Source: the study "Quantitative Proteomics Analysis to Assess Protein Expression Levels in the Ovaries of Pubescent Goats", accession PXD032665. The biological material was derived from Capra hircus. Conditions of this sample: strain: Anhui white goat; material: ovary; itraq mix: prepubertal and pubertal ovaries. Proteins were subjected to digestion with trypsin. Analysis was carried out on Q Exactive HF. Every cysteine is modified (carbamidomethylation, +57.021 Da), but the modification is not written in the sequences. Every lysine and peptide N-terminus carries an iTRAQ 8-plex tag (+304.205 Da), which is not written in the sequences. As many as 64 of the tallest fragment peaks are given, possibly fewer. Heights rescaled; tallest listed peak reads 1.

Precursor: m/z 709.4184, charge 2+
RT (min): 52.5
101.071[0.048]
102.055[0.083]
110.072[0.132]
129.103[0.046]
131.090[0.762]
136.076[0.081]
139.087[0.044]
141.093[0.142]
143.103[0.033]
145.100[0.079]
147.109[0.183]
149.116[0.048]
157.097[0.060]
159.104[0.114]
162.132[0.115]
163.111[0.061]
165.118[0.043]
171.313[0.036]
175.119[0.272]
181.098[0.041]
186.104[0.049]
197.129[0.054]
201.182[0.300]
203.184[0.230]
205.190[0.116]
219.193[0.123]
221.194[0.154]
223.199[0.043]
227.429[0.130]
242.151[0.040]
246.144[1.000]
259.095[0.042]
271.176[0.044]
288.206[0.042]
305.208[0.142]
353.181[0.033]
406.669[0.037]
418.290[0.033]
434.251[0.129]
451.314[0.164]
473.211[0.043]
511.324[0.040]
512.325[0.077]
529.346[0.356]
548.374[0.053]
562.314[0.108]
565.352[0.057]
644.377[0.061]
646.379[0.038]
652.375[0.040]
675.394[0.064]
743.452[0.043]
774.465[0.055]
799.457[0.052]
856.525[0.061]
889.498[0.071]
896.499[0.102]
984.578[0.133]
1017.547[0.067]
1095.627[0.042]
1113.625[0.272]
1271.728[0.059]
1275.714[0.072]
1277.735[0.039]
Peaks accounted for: 175.119 = y1+ +R, 288.206 = y2+ +I, 529.346 = y4+ +QL, 644.377 = y5+ +D, 743.452 = y6+ +V, 856.525 = y7+ +L, 984.578 = y8+ +Q, 434.251 = b1+ +E, 562.314 = b2+ +Q, 675.394 = b3+ +L, 774.465 = b4+ +V, 889.498 = b5+ +D, 1017.547 = b6+ +Q, 271.176 = y2-NH3+, 512.325 = y4-NH3+, 1113.625 = b7-NH3+, 101.071 = Q immonium, 102.055 = E immonium
Proposed peptides: {"EQLVDQLIR": "99%"}
Modified residues: only the fixed ones; Elemental formula: C55[13C]7H108N17[15N]O19; Theoretical neutral mass: 1416.8243 Da; Mass error: -1.5 ppm; Explained intensity: 27%; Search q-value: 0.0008